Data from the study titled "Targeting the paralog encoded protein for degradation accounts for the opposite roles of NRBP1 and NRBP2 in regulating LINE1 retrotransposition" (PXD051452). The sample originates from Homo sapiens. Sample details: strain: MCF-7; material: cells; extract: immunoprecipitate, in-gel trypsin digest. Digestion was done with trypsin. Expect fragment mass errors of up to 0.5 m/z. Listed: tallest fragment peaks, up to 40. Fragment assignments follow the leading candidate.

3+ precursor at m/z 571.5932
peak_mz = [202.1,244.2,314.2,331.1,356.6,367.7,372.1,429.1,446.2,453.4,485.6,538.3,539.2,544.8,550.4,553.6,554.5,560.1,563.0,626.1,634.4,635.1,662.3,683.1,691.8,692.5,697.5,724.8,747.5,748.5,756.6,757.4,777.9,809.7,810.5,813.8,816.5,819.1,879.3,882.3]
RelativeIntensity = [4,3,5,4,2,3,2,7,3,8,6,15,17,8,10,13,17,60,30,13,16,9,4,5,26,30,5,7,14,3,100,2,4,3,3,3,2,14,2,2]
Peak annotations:
b2 202.1
b3 331.1
y5(2+) 367.7
b4-NH3 429.1
b4 446.2
y7(2+) 453.4
y10(2+) 634.4
y11(2+) 691.8
y12-H2O(2+) 747.5
y12(2+) 756.6
Ranking: {"SNEDQSM(+15.99)GNW(+3.99)QIKR": "85%"}
Elemental formula: C68H109N23O27S | Monoisotopic mass: 1711.7584 Da | Precursor mass error: -0.4 ppm | Matched intensity: 38% | Cleavages seen: 5 of 13 | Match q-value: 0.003 | Source protein: Prelamin-A/C (LMNA, P02545) | Residues the ladder does not order: S1-N2, Q5-M7, G8-N9, W10-R14